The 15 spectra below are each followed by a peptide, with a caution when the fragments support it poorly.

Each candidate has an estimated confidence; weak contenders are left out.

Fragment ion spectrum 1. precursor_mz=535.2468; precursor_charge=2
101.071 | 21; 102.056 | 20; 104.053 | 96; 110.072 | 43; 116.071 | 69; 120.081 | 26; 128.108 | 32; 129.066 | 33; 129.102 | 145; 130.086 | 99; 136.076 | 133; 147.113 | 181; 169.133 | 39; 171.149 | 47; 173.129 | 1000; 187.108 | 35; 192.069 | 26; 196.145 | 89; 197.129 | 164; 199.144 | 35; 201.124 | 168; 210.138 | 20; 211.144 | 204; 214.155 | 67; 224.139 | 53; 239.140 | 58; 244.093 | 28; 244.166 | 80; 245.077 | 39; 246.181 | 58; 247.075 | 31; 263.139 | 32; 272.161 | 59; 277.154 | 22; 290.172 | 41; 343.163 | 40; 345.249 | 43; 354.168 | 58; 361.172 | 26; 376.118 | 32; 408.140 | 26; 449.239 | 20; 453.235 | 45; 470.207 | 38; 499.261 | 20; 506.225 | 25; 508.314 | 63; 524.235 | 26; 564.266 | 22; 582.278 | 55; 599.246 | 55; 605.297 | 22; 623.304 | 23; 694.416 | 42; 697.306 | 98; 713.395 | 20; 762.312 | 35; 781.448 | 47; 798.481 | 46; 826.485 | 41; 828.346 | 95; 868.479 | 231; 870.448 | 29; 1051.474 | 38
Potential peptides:
  QLMDEYE[Methyl]K [90%]
PTMs: methylation on E7 | Monoisotopic mass: 1068.4798 Da | Cleavages seen: 6 of 7
Peaks accounted for: a(1) 101.071, imm. E 102.056, imm. M 104.053, y(1)-H2O 129.102, y(1)-NH3 130.086, imm. Y 136.076, y(1) 147.113, a(2) 214.155, b(2)-H2O 224.139, y(2)-H2O 272.161, y(2) 290.172, internal MDE 376.118, internal DEY 408.140, y(3) 453.235, b(4)-H2O 470.207, y(4)-H2O 564.266, y(4) 582.278, b(5)-H2O 599.246, y(5) 697.306, b(6)-H2O 762.312, y(6) 828.346

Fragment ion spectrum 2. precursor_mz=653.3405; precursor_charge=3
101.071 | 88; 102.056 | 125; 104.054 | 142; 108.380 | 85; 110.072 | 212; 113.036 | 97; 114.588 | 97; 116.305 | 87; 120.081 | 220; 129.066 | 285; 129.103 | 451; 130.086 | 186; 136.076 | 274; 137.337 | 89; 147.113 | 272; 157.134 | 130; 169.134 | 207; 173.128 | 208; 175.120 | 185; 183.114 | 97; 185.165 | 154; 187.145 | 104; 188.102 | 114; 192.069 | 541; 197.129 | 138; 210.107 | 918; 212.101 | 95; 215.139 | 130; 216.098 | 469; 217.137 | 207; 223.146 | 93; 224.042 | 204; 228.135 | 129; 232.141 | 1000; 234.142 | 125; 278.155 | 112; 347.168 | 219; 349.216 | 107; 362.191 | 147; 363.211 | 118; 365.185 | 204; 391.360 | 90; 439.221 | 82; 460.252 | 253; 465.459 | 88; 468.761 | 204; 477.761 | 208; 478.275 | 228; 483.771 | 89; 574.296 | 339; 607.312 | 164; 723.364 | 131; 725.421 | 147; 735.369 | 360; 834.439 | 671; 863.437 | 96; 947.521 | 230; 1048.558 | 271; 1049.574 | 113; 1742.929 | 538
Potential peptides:
  TNPFRAEVLENLNLN[Deamidated]GR [75%]
Peaks accounted for: imm. E 102.056, imm. F 120.081, y(1) 175.120, a(2) 188.102, b(2) 216.098, y(2) 232.141, y(3) 347.168, y(4) 460.252, y(5) 574.296, y(15) 1742.929

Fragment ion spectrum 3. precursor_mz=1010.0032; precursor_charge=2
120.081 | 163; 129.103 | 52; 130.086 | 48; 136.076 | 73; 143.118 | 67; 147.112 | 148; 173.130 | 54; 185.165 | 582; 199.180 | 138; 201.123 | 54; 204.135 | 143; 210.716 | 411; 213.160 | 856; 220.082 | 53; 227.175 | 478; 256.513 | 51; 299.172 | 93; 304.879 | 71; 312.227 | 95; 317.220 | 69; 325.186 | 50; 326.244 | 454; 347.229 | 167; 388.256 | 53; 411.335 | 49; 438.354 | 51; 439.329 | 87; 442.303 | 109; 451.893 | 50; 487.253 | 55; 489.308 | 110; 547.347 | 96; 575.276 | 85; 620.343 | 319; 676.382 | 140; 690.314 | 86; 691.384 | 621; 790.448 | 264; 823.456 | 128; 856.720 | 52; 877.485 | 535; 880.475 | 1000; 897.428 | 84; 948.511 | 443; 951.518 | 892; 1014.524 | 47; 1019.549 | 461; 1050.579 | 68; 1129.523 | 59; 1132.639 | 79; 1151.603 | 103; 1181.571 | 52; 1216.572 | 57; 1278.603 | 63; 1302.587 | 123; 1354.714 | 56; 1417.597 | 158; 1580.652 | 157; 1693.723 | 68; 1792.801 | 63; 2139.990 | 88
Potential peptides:
  LIVLYDSN[Ammonia-loss]DISLDGDLDR [35%]
Peaks accounted for: imm. Y 136.076, a(2) 199.180, b(2) 227.175, b(3) 326.244, b(4) 439.329, y(5) 575.276, y(6) 690.314, y(12) 1302.587, y(13) 1417.597, y(14) 1580.652, y(15) 1693.723, y(16) 1792.801

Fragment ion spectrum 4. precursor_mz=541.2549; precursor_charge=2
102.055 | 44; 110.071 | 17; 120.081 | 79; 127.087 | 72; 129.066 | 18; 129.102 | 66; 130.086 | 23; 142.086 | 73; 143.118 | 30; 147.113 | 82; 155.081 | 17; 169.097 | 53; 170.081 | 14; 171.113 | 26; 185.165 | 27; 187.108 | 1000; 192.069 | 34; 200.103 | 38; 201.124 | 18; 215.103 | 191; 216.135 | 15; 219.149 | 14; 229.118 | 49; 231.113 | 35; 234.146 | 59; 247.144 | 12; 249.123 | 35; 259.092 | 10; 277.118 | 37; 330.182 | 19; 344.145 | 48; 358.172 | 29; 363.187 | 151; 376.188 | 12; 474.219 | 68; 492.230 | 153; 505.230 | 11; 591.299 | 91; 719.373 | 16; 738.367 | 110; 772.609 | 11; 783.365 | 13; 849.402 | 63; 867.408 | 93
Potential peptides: not identified

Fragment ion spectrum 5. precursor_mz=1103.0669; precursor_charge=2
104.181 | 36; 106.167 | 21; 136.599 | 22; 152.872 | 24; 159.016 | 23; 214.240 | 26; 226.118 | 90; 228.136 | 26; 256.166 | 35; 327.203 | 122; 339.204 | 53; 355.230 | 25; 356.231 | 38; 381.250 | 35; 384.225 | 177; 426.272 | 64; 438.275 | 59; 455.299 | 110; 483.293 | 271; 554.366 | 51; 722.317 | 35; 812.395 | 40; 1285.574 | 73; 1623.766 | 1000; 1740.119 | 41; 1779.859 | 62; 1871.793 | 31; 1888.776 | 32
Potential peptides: unknown

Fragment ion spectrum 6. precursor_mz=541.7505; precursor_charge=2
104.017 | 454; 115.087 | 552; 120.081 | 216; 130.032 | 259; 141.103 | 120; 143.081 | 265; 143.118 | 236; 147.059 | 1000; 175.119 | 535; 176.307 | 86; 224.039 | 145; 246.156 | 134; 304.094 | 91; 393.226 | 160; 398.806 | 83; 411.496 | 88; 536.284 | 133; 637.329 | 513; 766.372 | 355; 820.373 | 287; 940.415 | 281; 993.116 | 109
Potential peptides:
  AAC[+71.0371]ETE[+14.0157]FAR [40%]
Peaks accounted for: a(2) 115.087, imm. F 120.081, b(2) 143.081, y(1) 175.119, y(2) 246.156, internal C[+71.0371]E 304.094, y(3) 393.226, y(4) 536.284, y(5) 637.329, y(6) 766.372, y(7) 940.415

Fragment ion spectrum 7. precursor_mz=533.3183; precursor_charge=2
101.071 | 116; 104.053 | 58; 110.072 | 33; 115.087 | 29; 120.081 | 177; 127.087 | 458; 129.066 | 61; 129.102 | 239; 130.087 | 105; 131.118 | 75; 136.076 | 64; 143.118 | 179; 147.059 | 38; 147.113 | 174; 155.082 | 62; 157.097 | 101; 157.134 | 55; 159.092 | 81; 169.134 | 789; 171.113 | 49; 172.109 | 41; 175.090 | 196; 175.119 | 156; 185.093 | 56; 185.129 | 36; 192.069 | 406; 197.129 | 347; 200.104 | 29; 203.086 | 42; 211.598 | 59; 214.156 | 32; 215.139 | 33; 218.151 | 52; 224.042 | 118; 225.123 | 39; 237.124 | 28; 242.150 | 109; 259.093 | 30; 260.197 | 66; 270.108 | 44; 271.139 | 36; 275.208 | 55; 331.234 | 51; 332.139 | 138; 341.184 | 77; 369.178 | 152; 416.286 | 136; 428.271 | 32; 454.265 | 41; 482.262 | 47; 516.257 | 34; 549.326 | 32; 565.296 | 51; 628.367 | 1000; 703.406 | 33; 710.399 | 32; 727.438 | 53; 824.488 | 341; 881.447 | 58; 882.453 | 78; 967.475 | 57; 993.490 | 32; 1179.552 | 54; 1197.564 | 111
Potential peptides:
  AGLPVPDGVLK [99%]
PTMs: none | Monoisotopic mass: 1064.6230 Da | Cleavages seen: 7 of 10 | Peptide ends: one end was not made by the enzyme
Peaks accounted for: a(2) 101.071, b(2) 129.066, y(1)-H2O 129.102, y(1)-NH3 130.087, y(1) 147.113, a(3) 214.156, b(3) 242.150, y(2) 260.197, internal PDG 270.108, internal VPDG 369.178, y(4) 416.286, internal PDGVL 482.262, internal PVPDGV 565.296, y(6) 628.367, y(7) 727.438, y(8) 824.488

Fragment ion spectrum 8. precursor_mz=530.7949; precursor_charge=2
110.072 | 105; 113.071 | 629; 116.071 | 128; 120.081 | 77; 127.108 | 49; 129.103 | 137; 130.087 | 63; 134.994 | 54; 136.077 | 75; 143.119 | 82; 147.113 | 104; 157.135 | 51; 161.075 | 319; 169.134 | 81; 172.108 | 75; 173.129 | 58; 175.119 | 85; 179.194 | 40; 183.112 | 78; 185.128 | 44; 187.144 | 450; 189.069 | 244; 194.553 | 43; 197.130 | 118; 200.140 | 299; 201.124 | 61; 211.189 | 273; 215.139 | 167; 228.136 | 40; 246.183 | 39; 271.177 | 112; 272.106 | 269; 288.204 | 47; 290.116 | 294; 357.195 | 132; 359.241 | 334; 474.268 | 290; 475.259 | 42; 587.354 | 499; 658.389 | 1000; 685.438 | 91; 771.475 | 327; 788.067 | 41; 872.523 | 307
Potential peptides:
  GMTLAIDAVR[Methyl] [80%]
Peaks accounted for: internal LA-CO 157.135, a(2) 161.075, y(1)-NH3 172.108, internal LA 185.128, internal TL-CO 187.144, b(2) 189.069, internal TL-H2O 197.130, internal TL 215.139, y(2)-NH3 271.177, b(3)-H2O 272.106, y(2) 288.204, b(3) 290.116, y(3) 359.241, y(4) 474.268, y(5) 587.354, y(6) 658.389, y(7) 771.475, y(8) 872.523

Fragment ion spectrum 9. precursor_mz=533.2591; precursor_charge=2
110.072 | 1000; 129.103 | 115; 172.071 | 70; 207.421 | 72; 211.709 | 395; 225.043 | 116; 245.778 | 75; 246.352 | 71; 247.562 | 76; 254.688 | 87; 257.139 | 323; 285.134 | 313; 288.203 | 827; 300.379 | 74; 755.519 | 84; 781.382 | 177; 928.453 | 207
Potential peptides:
  HFYTNDVR[Methyl] [35%]
Peaks accounted for: imm. H 110.072, a(2) 257.139, b(2) 285.134, y(2) 288.203, y(6) 781.382, y(7) 928.453

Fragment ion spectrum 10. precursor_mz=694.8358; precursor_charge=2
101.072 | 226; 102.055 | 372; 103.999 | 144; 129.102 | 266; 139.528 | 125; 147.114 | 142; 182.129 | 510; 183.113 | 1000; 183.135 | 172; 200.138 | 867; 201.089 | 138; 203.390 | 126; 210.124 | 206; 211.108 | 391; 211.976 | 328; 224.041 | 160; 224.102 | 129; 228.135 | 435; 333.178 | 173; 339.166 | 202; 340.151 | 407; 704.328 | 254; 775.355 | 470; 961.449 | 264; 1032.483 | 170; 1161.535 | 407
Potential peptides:
  QVEASVANNE[Methyl]ADK [85%]
PTMs: methylation on E10 | Monoisotopic mass: 1387.6579 Da | Cleavages seen: 7 of 12
Peaks accounted for: a(1) 101.072, imm. E 102.055, y(1)-H2O 129.102, y(1) 147.114, a(2) 200.138, internal EA 201.089, b(2)-H2O 210.124, b(2)-NH3 211.108, b(2) 228.135, y(3) 333.178, b(3)-H2O 339.166, b(3)-NH3 340.151, y(6) 704.328, y(7) 775.355, y(9) 961.449, y(10) 1032.483, y(11) 1161.535

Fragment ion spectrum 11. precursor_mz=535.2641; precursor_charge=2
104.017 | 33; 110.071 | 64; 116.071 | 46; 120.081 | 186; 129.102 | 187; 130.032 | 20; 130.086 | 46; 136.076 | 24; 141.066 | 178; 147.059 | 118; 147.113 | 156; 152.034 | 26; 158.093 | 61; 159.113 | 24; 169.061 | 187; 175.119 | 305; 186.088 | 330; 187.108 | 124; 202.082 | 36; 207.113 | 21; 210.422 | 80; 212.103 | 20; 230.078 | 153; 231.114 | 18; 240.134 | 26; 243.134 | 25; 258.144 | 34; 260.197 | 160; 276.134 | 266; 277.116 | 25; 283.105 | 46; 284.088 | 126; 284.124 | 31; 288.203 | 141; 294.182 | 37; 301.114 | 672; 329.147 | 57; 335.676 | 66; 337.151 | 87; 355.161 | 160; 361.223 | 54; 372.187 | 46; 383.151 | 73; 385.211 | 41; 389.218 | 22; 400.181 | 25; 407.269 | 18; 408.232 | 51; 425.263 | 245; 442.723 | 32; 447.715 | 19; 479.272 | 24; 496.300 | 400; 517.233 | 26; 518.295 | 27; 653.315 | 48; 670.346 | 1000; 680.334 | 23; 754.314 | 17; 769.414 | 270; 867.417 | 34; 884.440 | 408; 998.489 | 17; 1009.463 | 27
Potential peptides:
  ANDVC[+71.0371]AHIR [90%]
Peaks accounted for: imm. H 110.071, a(2) 158.093, b(2)-NH3 169.061, y(1) 175.119, b(2) 186.088, internal ND-CO 202.082, internal ND 230.078, b(3)-H2O 283.105, b(3)-NH3 284.088, y(2) 288.203, b(3) 301.114, internal NDV 329.147, y(5)^2 335.676, a(4) 372.187, internal C[+71.0371]AH 383.151, y(6)^2 385.211, b(4) 400.181, y(3)-NH3 408.232, y(3) 425.263, y(7)^2 442.723, y(4)-NH3 479.272, y(4) 496.300, y(5)-NH3 653.315, y(5) 670.346, y(6) 769.414, y(7)-NH3 867.417, y(7) 884.440, y(8) 998.489

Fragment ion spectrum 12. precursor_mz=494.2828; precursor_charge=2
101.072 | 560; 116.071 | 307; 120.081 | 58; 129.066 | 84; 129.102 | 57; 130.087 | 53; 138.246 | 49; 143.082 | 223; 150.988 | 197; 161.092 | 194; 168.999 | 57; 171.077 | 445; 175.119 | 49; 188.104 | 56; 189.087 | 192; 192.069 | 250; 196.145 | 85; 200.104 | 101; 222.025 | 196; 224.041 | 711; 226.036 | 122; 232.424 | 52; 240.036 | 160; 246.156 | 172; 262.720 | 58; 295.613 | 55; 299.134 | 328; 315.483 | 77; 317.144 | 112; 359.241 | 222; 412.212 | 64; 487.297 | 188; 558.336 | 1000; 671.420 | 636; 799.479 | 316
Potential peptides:
  STQIAQLGR[Methyl] [60%]
Peaks accounted for: imm. Q 101.072, a(2) 161.092, b(2)-H2O 171.077, b(2) 189.087, internal AQ 200.104, y(2) 246.156, b(3)-H2O 299.134, b(3) 317.144, y(3) 359.241, y(4) 487.297, y(5) 558.336, y(6) 671.420, y(7) 799.479

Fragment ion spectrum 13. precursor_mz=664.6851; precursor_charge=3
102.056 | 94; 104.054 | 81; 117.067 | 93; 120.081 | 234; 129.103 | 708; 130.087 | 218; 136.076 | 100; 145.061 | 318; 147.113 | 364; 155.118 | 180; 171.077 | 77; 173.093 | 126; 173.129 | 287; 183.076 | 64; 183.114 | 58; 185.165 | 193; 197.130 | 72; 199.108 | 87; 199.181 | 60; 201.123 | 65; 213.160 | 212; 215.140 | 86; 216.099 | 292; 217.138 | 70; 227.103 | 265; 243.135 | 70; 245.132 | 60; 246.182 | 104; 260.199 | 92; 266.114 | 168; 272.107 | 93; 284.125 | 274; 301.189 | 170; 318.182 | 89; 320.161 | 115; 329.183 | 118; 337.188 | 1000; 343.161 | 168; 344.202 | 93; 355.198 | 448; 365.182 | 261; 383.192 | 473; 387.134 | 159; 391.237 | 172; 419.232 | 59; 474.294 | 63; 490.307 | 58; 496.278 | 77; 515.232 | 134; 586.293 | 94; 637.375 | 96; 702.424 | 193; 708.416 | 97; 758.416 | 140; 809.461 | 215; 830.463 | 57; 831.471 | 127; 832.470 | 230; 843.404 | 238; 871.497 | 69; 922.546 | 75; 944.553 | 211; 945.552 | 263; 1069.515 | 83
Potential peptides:
  SGAIKPC[+71.0371]DPELTAFVMLK as its M+1 isotope [90%]
Peaks accounted for: imm. E 102.056, imm. M 104.054, a(2) 117.067, imm. F 120.081, y(1)-H2O 129.103, y(1)-NH3 130.087, b(2) 145.061, y(1) 147.113, b(3) 216.099, y(2) 260.199, a(4) 301.189, internal AFV 318.182, internal TAF 320.161, b(4) 329.183, internal VML 344.202, internal PC[+71.0371]D 387.134, y(3) 391.237, internal TAFV 419.232, y(4) 490.307, internal KPC[+71.0371]D 515.232, y(5) 637.375, y(6) 708.416, y(7) 809.461, b(8) 843.404, y(8) 922.546

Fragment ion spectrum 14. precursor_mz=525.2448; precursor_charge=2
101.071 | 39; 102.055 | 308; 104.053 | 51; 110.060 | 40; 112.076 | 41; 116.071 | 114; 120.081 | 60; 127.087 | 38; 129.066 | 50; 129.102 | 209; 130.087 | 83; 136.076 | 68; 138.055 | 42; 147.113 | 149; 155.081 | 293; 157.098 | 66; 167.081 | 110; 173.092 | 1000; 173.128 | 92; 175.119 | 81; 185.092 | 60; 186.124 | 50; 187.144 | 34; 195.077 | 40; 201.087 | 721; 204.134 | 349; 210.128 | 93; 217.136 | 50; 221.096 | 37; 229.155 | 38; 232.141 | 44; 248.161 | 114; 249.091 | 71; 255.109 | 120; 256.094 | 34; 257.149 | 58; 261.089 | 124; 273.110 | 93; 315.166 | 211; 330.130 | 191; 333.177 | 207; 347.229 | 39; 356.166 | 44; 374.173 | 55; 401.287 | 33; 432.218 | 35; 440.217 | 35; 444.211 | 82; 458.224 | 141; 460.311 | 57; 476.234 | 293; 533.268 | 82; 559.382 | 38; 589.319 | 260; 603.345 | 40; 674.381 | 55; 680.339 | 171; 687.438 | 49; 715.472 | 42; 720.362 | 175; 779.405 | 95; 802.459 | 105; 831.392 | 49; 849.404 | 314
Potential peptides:
  AEEMIE[Methyl]EGK [90%]
PTMs: methylation on E6 | Monoisotopic mass: 1048.4747 Da | Cleavages seen: 7 of 8
Peaks accounted for: imm. E 102.055, imm. M 104.053, y(1)-H2O 129.102, y(1)-NH3 130.087, y(1) 147.113, a(2) 173.092, y(2)-H2O 186.124, b(2) 201.087, y(2) 204.134, internal IE[Methyl]-CO 229.155, internal IE[Methyl] 257.149, internal EM 261.089, internal E[Methyl]E 273.110, y(3)-H2O 315.166, b(3) 330.130, y(3) 333.177, internal EMI-H2O 356.166, internal EMI 374.173, y(4)-H2O 458.224, y(4) 476.234, y(5) 589.319, y(6) 720.362, y(7)-H2O 831.392, y(7) 849.404

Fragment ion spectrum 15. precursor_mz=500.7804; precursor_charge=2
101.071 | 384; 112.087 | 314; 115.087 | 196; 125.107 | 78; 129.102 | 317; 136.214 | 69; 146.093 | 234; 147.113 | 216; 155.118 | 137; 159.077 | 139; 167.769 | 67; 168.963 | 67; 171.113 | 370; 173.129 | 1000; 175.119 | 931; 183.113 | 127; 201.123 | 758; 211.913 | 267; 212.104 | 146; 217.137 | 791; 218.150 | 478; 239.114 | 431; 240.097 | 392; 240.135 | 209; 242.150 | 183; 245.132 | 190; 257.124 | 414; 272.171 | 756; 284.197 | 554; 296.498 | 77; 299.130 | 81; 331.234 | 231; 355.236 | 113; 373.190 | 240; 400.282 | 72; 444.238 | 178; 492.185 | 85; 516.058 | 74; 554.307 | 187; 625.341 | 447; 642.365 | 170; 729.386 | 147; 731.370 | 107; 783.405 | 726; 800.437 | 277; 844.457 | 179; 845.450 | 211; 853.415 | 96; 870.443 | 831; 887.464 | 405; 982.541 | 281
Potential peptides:
  LSGTAE[Methyl]RPR [45%]
  LSGTAER[Methyl]PR [45%]
Positional isomers that this scan does not fully resolve.
Peaks accounted for for the leading candidate: imm. R-NH3 112.087, internal GT 159.077, a(2) 173.129, y(1) 175.119, b(2)-H2O 183.113, b(2) 201.123, b(3)-H2O 240.135, y(2) 272.171, y(8)^2 444.238, y(4)-NH3 554.307, y(5)-NH3 625.341, y(5) 642.365, b(7) 729.386, y(7)-NH3 783.405, y(7) 800.437, y(8)-NH3 870.443, y(8) 887.464

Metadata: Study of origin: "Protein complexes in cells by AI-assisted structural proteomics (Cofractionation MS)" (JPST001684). The sample is from Bacillus subtilis subsp. subtilis str. 168. Proteins were digested with trypsin. What were the spectra measured on? Q Exactive.